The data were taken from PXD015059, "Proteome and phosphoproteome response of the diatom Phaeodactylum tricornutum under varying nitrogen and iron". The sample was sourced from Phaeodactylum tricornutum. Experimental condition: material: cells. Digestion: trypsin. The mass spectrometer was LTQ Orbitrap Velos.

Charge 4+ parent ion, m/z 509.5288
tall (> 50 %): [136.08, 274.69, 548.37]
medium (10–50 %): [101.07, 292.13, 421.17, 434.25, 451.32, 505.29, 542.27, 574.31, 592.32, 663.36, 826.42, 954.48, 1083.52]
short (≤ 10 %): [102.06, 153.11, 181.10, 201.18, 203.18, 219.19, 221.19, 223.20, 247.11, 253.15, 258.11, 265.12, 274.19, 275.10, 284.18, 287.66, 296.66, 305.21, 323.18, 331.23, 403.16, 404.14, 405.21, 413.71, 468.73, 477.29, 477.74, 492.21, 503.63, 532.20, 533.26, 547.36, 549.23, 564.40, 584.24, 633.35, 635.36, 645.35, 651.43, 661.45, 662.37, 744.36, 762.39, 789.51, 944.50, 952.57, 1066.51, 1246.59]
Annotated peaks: 451.32 is y1, 548.37 is y2, 274.69 is y2²⁺, 661.45 is y3, 331.23 is y3²⁺, 789.51 is y4, 952.57 is y5, 434.25 is b1, 505.29 is b2, 592.32 is b3, 663.36 is b4, 826.42 is b5, 954.48 is b6, 1083.52 is b7, 1246.59 is b8, 574.31 is b3-H2O, 645.35 is b4-H2O, 477.29 is a2, 635.36 is a4, 258.11 is internal QE, 292.13 is internal YQ, 403.16 is internal YQE-H2O, 405.21 is internal YQL, 421.17 is internal YQE, 549.23 is internal QEYQ, 101.07 is Imm-Q, 102.06 is Imm-E, 136.08 is Imm-Y, 305.21 is tag ion
Sequence: [iTRAQ8plex]-EASAYQEYQLPK[iTRAQ8plex]
Estimated confidence: confident, 99%
Elemental formula: C78[13C]14H143N21[15N]2O28
Backbone bonds with an ion: 11 of 11
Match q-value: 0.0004
From protein: 40S ribosomal protein S26 (PTTT1_LOCUS31179, A0A8J9X8G4)
Observed mass: 2034.086 Da
Stretches of unproven order: none